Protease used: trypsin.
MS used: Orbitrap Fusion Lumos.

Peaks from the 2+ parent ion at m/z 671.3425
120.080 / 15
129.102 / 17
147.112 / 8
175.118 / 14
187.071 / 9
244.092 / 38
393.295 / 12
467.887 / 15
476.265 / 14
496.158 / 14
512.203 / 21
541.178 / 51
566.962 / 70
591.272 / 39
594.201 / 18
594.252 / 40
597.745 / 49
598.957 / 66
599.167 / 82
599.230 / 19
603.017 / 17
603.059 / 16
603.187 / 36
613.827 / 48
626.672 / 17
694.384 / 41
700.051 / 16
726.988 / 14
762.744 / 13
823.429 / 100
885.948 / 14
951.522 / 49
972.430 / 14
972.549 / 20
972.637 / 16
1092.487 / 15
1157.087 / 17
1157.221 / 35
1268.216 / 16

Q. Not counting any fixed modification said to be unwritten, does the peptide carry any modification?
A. None to report.

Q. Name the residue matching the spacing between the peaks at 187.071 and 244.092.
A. The interval measures 57.021 and matches glycine (G), residue mass 57.021.

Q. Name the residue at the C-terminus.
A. Arginine, i.e. R.

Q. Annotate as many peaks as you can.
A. 175.118 -> y1, 694.384 -> y6, 823.429 -> y7, 951.522 -> y8, 476.265 -> y8²⁺, 613.827 -> y11²⁺, 187.071 -> b2, 244.092 -> b3, 120.080 -> imm(F)

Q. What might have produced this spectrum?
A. DAGFKEAYATLR
Assignment confidence: confident
Runners-up: -

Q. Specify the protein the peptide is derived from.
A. Uncharacterized protein (SS50377_16867, V6LG06), residues 520 to 531 (other genes whose proteins hold it: 4).

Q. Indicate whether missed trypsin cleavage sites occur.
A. 1 missed: after K5.

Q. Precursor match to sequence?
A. The deviation from the calculated m/z of 671.3435 is -1.5 ppm.